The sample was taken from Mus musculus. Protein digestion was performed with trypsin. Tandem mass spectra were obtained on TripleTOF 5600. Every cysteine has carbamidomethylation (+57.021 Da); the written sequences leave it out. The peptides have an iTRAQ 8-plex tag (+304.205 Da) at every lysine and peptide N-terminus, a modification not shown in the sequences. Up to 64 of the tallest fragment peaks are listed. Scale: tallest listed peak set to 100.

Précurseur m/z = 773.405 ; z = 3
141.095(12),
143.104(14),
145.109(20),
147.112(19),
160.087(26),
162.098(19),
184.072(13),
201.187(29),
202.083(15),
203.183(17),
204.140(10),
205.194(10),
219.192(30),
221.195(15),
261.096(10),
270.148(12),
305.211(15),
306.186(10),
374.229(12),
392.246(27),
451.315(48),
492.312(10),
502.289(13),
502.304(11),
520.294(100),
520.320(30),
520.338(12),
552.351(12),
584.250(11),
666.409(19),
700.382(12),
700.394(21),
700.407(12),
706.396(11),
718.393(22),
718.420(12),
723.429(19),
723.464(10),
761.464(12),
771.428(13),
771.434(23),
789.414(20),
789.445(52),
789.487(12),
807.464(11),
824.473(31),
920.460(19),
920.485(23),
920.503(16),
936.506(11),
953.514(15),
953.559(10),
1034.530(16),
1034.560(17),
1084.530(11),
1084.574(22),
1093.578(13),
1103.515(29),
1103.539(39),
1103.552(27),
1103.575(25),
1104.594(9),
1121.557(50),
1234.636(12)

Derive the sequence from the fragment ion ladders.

The precursor m/z of 773.405 at charge 3+ translates to a neutral mass of 2317.193 Da.

The y series goes from the C-terminus, and its starting value is water plus a proton (19.018):
y1 451.315: +432.297 = K(+304.21)
y3 666.409: +215.094 = a gap that may be N + T, or Q + S (this step gives no order)
y4 723.429: +57.020 = G
y5 824.473: +101.044 = T
y6 953.514: +129.041 = E
y7 1084.574: +131.060 = M
MH+ minus the last y ion: 1233.63 = an unread stretch

b fragments, read from the N-terminus, starting with one proton (1.007):
b1 392.246: +391.239 = S with the terminal +304.21
b2 520.294: +128.048 = Q
b4 718.393: +198.099 = a gap that may be P + T (this step gives no order)
b5 789.445: +71.052 = A
b6 920.485: +131.040 = M
b7 1034.530: +114.045 = N
b8 1121.557: +87.027 = S
b9 1234.636: +113.079 = L/I

So far the sequence reads SQ[gap 198.099]AMNSLMETG[gap 215.094]K, with masses in place of the unread parts. Read L as L or I.

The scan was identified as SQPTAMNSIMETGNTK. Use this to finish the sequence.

The gap of 198.099 is PT, calculated 198.100.
The gap of 215.094 is NT, calculated 215.091.
Peptide mass: 2317.187 Da (calculated).

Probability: 0.99
Peaks accounted for: {"b2": 520.29, "b5": 789.45, "b8": 1121.56, "y1": 451.32, "y5": 824.47, "b1": 392.25, "b8-H2O": 1103.55, "b6": 920.49, "b4": 718.39, "y7": 1084.57, "b4-H2O": 700.39, "y4": 723.43, "y3": 666.41, "b7": 1034.53, "tag ion": 305.21, "y6": 953.51, "NS internal": 202.08, "b2-H2O": 502.29, "NS-H2O internal": 184.07, "b5-H2O": 771.43, "b9": 1234.64, "y6-NH3": 936.51, "y5-NH3": 807.46, "y4-NH3": 706.40, "a2": 492.31}